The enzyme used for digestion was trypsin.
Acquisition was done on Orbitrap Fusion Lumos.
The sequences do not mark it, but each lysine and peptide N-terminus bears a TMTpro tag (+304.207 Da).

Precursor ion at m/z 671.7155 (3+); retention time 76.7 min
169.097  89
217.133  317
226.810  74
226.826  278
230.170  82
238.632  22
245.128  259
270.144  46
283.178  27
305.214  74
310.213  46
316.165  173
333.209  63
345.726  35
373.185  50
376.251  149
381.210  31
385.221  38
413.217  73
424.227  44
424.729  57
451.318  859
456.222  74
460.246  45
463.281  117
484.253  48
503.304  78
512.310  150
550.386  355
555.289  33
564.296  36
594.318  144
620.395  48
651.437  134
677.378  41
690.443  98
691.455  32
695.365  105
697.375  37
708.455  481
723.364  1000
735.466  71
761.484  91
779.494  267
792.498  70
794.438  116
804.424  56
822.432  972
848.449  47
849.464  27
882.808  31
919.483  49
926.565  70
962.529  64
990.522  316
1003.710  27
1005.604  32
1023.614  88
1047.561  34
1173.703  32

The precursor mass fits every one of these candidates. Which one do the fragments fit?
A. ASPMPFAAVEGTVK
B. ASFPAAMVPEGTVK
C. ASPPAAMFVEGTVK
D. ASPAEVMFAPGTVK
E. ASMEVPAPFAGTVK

E. How many b and y ions does each candidate match? 6 for A, 7 for B, 6 for C, 9 for D and 15 for E.

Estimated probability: 99%
Annotated peaks: y1 = 451.32, y2 = 550.39, y3 = 651.44, y4 = 708.46, y5 = 779.49, y6 = 926.57, y7 = 1023.61, y7++ = 512.31, b1 = 376.25, b2 = 463.28, b3 = 594.32, b4 = 723.36, b5 = 822.43, b6 = 919.48, b7 = 990.52, y4-H2O = 690.44, y4-H2O++ = 345.73, y5-H2O = 761.48, y7-H2O = 1005.60, y7-H2O++ = 503.30, b5-H2O = 804.42, a4 = 695.37, a5 = 794.44, a7 = 962.53, internal PA = 169.10, internal PF-CO = 217.13, internal PF = 245.13, internal APF = 316.17, internal PFAG = 373.19, internal PAPF = 413.22, internal PAPFA = 484.25, intact tag = 305.21